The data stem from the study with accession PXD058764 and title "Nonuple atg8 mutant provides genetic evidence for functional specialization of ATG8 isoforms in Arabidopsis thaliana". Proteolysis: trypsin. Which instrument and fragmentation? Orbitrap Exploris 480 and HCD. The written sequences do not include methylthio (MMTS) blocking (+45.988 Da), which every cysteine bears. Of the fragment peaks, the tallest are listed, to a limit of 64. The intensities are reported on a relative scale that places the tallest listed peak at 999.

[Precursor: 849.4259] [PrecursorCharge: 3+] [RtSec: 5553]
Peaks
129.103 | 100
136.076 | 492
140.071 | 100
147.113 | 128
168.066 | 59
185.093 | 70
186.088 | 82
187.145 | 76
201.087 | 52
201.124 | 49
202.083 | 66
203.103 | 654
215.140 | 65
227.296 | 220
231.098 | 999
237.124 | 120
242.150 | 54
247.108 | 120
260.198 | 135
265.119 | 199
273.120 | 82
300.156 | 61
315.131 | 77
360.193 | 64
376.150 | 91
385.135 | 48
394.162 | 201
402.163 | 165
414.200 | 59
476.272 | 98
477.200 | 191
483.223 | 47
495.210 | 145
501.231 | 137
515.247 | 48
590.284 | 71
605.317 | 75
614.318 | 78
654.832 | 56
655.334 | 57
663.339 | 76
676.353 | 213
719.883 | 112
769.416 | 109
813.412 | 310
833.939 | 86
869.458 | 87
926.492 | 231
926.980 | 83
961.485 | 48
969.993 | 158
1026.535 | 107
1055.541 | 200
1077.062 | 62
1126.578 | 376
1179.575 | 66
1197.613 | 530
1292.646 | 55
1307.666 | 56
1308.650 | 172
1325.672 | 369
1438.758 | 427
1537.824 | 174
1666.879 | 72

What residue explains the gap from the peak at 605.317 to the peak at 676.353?
A difference of 71.036 is observed; it matches alanine (A), residue mass 71.037.

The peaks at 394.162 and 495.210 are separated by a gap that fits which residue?
Observed 101.048, residue mass 101.048, matched to threonine (T).

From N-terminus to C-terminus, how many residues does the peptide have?
The peptide is 23 residues long.

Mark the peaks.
[(147.113, "y1"), (260.198, "y2"), (476.272, "y4"), (605.317, "y5"), (676.353, "y6"), (813.412, "y7"), (926.492, "y8"), (1055.541, "y9"), (1126.578, "y10"), (1197.613, "y11"), (1325.672, "y12"), (663.339, "y12++"), (1438.758, "y13"), (719.883, "y13++"), (1537.824, "y14"), (769.416, "y14++"), (1666.879, "y15"), (833.939, "y15++"), (869.458, "y16++"), (969.993, "y18++"), (1026.535, "y19++"), (1077.062, "y20++"), (231.098, "b2"), (394.162, "b3"), (495.210, "b4"), (129.103, "y1-H2O"), (1307.666, "y12-H2O"), (1308.650, "y12-NH3"), (654.832, "y12-NH3++"), (961.485, "y18-NH3++"), (376.150, "b3-H2O"), (477.200, "b4-H2O"), (590.284, "b5-H2O"), (203.103, "a2"), (186.088, "int(NA)"), (187.145, "int(TL-CO)"), (201.087, "int(AE)"), (201.124, "int(LS)"), (202.083, "int(SN)"), (215.140, "int(TL)"), (237.124, "int(YT-CO)"), (242.150, "int(LQ)"), (247.108, "int(YT-H2O)"), (265.119, "int(YT)"), (273.120, "int(SNA)"), (300.156, "int(AEV)"), (315.131, "int(NAE)"), (402.163, "int(SNAE)"), (414.200, "int(NAEV)"), (136.076, "Y immonium"), (655.334, "y12-NH3++ iso1")]

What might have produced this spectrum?
TEYTLSNAEVLQAAELHAESELK - 99%

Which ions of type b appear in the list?
b2, b3 and b4.

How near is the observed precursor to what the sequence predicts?
Taking 849.4255 as the calculated m/z, the error equals +0.4 ppm.

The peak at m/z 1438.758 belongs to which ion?
The ion at m/z 1438.758 is y13, corresponding to the last 13 residues (LQAAELHAESELK), charge 1+.

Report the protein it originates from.
NPL4-like protein 2 (At2g47970, O82264), residues 224 to 246; the same sequence is also encoded elsewhere (other genes: 1).